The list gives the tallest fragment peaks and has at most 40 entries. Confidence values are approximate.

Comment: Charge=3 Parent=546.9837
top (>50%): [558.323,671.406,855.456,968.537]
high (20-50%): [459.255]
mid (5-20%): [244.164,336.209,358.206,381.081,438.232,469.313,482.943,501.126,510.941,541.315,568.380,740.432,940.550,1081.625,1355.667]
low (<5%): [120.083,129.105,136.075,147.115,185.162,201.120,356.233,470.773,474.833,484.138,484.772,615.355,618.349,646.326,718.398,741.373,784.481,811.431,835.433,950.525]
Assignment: KVQIVGDDLLVTNPK
Conf.: 99%
Elemental formula: C73H127N19O23
Calculated mass: 1637.9352 Da
Error: -3.6 ppm
Share of listed intensity explained: 81%
Cleavages seen: 11 of 14
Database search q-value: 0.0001
Stretches of unproven order: K1-Q3, G6-D7
Fragment matches: 147.115 [y1], 244.164 [y2], 336.209 [y6++], 356.233 [b3], 358.206 [y3], 459.255 [y4], 469.313 [b4], 484.772 [b9++], 541.315 [b10++], 558.323 [y5], 568.380 [b5], 671.406 [y6], 740.432 [b7], 784.481 [y7], 855.456 [b8], 940.550 [a9], 950.525 [b9-H2O], 968.537 [b9], 1081.625 [b10]

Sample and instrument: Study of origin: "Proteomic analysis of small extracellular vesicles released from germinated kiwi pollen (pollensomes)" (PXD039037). The biological material was derived from Actinidia chinensis. Sample details: material: extracellular vesicles from pollen; treatment: germinated pollen; medium: germination medium (10% sucrose, boric acid, calcium nitrate). The peptides come from proteins digested with trypsin. The instrument used was TripleTOF 6600.